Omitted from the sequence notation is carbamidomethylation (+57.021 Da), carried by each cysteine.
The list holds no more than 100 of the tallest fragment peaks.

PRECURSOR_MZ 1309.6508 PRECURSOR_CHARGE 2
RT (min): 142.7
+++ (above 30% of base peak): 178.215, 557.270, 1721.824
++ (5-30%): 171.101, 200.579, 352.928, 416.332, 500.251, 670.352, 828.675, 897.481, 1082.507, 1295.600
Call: [Glu->pyro-Glu]-ELGAFGLQVPSELGGVGLCNTQYAR (40%); other (60%)
Measured neutral mass: 2617.287 Da
Fragment annotation: y16 (1721.824), b6 (557.270), b5 (500.251), b7 (670.352), y9 (1082.507), y12 (1295.600), b9 (897.481)

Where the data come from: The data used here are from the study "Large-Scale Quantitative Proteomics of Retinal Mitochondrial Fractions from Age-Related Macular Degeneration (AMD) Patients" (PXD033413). Sample species: Homo sapiens. Proteins were cut into peptides with trypsin. Acquisition instrument: Orbitrap Fusion Lumos.